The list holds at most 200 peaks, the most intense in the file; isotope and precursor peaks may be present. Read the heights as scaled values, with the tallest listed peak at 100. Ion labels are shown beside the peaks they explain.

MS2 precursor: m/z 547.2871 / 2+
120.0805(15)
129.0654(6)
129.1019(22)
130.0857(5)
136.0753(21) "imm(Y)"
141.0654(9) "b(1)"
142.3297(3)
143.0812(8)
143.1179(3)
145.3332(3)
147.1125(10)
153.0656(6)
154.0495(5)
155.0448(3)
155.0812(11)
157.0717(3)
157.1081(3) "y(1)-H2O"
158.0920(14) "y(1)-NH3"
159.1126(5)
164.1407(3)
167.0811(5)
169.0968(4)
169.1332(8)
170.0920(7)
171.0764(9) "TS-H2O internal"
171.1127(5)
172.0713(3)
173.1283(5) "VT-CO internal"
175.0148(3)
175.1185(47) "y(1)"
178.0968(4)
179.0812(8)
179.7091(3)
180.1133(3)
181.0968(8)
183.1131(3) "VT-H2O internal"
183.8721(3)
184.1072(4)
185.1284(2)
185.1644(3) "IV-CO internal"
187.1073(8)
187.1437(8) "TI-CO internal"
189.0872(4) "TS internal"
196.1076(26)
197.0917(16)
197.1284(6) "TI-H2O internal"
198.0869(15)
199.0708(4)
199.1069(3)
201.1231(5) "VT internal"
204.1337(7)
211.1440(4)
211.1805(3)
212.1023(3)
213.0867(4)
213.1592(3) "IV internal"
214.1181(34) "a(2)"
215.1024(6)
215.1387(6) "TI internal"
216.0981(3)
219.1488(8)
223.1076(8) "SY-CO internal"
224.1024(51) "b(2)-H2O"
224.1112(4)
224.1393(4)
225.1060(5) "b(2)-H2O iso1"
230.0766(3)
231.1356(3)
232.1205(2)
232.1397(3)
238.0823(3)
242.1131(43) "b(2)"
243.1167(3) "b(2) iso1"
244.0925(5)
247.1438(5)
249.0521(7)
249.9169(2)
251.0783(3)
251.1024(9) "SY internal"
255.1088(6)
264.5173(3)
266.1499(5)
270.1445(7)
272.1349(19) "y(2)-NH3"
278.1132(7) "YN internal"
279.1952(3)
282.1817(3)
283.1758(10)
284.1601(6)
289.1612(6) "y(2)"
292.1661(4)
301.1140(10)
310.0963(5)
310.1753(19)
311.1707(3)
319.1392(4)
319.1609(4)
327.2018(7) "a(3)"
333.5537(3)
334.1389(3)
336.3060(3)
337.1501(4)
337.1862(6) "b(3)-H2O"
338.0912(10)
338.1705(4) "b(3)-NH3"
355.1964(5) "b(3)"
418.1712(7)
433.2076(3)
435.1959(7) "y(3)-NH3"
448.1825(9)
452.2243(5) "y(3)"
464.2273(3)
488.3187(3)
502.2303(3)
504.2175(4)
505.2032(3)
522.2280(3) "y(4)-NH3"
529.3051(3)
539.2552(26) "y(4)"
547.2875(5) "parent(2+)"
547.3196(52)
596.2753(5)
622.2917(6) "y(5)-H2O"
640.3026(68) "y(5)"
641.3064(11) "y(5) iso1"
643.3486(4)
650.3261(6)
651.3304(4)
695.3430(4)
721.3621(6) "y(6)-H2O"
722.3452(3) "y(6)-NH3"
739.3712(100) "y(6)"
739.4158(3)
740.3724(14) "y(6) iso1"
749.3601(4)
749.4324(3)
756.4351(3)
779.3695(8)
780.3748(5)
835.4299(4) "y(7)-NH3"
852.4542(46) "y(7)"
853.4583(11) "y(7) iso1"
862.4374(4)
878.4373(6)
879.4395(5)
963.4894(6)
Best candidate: (+26)-NTIVTSYNR (0.85)
Cleavages seen: 8 of 8 | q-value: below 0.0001 | Protein: Aconitate hydratase, mitochondrial (ACO2, Q99798) | Protein positions: 466-474 | Organism: Homo sapiens | Residues the ladder does not order: none

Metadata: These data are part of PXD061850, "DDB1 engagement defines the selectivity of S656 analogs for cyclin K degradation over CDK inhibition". The sample originates from Homo sapiens. Experimental condition: strain: OCI-AML5; material: cells. Cleaved with trypsin. Spectra were recorded on Q Exactive HF using HCD fragmentation.